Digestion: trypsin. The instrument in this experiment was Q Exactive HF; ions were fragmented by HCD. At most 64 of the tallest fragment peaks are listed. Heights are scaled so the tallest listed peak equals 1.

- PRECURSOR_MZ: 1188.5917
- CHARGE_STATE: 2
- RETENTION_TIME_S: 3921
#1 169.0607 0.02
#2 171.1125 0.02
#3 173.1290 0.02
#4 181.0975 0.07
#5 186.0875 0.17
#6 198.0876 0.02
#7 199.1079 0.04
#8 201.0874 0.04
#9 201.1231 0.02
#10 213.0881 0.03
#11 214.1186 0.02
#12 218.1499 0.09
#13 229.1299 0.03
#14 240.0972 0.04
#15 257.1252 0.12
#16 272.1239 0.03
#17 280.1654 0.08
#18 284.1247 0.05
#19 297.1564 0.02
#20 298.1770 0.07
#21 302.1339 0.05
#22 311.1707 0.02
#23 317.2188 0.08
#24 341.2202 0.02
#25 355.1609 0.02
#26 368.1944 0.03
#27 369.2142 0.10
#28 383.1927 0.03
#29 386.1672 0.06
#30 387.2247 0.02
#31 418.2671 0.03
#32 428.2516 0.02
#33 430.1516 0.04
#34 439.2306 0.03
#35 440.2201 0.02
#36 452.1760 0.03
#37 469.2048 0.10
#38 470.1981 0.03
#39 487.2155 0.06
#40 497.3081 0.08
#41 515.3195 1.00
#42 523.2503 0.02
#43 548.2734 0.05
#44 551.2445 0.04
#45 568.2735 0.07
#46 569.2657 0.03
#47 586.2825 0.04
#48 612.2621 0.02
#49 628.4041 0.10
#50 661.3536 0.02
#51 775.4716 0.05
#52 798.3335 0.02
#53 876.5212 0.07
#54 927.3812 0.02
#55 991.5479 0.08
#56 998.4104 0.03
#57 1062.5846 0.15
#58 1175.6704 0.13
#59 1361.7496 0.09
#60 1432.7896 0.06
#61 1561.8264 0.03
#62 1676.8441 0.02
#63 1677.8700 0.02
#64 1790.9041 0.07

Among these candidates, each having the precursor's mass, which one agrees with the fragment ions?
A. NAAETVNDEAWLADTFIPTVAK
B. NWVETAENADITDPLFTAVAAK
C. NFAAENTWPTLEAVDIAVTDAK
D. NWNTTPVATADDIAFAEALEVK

NAAETVNDEAWLADTFIPTVAK, candidate A. How many b and y ions match? 20 for A, 3 for B, 1 for C and 0 for D.

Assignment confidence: confident
Fragment ions:
169.0607  b(2)-NH3
171.1125  internal VA
181.0975  internal PT-H2O
186.0875  b(2)
199.1079  internal PT
201.0874  internal AE
201.1231  y(2)-NH3
214.1186  internal VN
218.1499  y(2)
229.1299  a(3)
240.0972  b(3)-NH3
257.1252  b(3)
272.1239  internal AAE
280.1654  internal PTV-H2O
284.1247  internal AET-H2O
298.1770  internal PTV
302.1339  internal AET
317.2188  y(3)
369.2142  internal PTVA
386.1672  b(4)
418.2671  y(4)
469.2048  b(5)-H2O
487.2155  b(5)
497.3081  y(5)-H2O
515.3195  y(5)
568.2735  b(6)-H2O
586.2825  b(6)
628.4041  y(6)
775.4716  y(7)
798.3335  b(8)-NH3
876.5212  y(8)
991.5479  y(9)
998.4104  b(10)-NH3
1062.5846  y(10)
1175.6704  y(11)
1361.7496  y(12)
1432.7896  y(13)
1561.8264  y(14)
1676.8441  y(15)
1790.9041  y(16)